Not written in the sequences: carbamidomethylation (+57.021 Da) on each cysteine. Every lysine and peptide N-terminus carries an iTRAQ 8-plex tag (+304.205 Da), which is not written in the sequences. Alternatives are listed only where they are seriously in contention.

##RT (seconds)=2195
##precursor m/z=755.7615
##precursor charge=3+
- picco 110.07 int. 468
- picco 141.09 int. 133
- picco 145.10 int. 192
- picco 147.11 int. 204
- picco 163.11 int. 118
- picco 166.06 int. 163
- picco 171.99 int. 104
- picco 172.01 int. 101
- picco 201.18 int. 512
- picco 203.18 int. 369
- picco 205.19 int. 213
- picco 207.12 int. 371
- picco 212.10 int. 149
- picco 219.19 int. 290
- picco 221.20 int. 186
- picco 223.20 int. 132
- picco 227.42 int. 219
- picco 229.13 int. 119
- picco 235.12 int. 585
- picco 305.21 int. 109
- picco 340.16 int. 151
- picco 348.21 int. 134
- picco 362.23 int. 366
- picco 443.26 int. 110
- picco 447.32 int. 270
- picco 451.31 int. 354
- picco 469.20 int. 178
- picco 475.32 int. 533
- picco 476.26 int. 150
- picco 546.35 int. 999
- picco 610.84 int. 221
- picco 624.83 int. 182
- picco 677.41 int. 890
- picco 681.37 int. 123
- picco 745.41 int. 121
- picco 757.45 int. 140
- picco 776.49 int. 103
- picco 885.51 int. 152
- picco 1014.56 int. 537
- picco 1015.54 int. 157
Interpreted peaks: y1 +K = 451.31; y3 +PE = 677.41; y4 +V = 776.49; b1 +G = 362.23; b2 +L = 475.32; b3 +A = 546.35; b5 +PN = 757.45; b6 +Q = 885.51; b7 +E = 1014.56; b9^2 +PH = 624.83; b10^2 +L = 681.37; b11^2 +Q = 745.41; a2 = 447.32; internal PH-CO = 207.12; internal PN = 212.10; internal PH = 235.12; internal PNQ = 340.16; internal PNQE = 469.20; internal PHLQ = 476.26; H immonium = 110.07; cleaved tag = 305.21
First choice: GLAPNQEPHLQVPEK, 0.99
PTMs: only the fixed ones; Formula: C87[13C]14H165N27[15N]2O29; Monoisotopic mass: 2264.2738 Da; Bonds covered: 11 of 14; Precursor neutral mass: 2264.263 Da

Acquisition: The specimen is from Capra hircus. Enzyme used for proteolysis: trypsin. The instrument used was Q Exactive HF.